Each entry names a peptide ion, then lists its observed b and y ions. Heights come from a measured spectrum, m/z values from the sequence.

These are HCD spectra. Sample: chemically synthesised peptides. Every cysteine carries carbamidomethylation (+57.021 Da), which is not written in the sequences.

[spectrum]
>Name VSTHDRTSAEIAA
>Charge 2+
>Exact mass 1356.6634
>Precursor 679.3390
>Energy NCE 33
161.092;1200 = y2
187.108;300 = b2
274.176;200 = y3
425.214;200 = b4
442.715;500 = b8(2+)
478.233;1000 = b9(2+)
535.765;100 = y10(2+)
540.241;100 = b5
542.755;10000 = b10(2+)
599.297;2400 = b11(2+)
634.815;1000 = b12(2+)
818.437;100 = y8
933.464;200 = y9
955.459;400 = b9
1070.522;200 = y10
1084.502;4500 = b10
1197.586;700 = b11

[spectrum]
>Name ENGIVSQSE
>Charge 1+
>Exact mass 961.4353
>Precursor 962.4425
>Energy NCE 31
148.060;600 = y1
235.092;2000 = y2
244.093;1000 = b2
301.114;10000 = b3
363.151;2400 = y3
414.198;8398 = b4
450.183;2400 = y4
513.267;2100 = b5
549.251;1801 = y5

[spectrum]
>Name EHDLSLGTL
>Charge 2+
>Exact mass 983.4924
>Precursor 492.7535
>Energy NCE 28
132.102;10000 = y1
233.150;5698 = y2
267.109;3301 = b2
290.171;1100 = y3
348.172;200 = b6(2+)
376.682;500 = b7(2+)
382.136;3201 = b3
427.206;800 = b8(2+)
495.220;3000 = b4
582.252;4600 = b5
695.336;3799 = b6
752.357;8701 = b7
853.405;4700 = b8

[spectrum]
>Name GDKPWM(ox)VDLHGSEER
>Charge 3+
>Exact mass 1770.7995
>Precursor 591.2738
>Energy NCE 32
173.056;200 = b2
175.119;1600 = y1
301.151;300 = b3
304.162;2800 = y2
357.662;5200 = y6(2+)
398.203;500 = b4
414.204;4600 = y7(2+)
433.204;400 = y3
471.717;500 = y8(2+)
473.210;200 = b8(2+)
520.236;1300 = y4
521.252;700 = y9(2+)
577.258;10000 = y5
584.283;600 = b5
594.769;1899 = y10(2+)
598.282;400 = b10(2+)
626.793;200 = b11(2+)
670.309;300 = b12(2+)
687.809;2600 = y11(2+)
714.317;4299 = y6
731.318;300 = b6
734.830;400 = b13(2+)
736.335;9199 = y12(2+)
799.351;100 = b14(2+)
800.383;300 = y13(2+)
827.401;2200 = y7
830.387;200 = b7
942.428;2500 = y8
945.413;1500 = b8
1041.496;2100 = y9
1058.498;600 = b9
1188.531;1100 = y10
1374.611;200 = y11

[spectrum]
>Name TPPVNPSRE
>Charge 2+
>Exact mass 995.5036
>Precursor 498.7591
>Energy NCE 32
199.108;2000 = b2
296.160;400 = b3
399.709;1400 = y7(2+)
448.235;7500 = y8(2+)
488.246;1500 = y4
602.289;1899 = y5
701.358;1100 = y6
798.410;10000 = y7
895.463;200 = y8

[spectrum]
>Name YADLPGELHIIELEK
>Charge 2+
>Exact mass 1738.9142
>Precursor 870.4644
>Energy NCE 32
147.113;700 = y1
235.108;1700 = b2
276.155;400 = y2
350.135;10000 = b3
389.239;500 = y3
463.219;300 = b4
518.282;500 = y4
590.832;300 = y10(2+)
631.366;900 = y5
639.359;5298 = y11(2+)
695.901;700 = y12(2+)
744.450;800 = y6
746.336;100 = b7
753.414;200 = y13(2+)
788.933;100 = y14(2+)
881.509;1200 = y7
994.593;700 = y8
996.479;400 = b9
1109.563;300 = b10
1123.636;200 = y9
1180.657;1000 = y10
1222.647;100 = b11
1277.710;6602 = y11
1351.689;300 = b12
1390.794;200 = y12
1505.821;300 = y13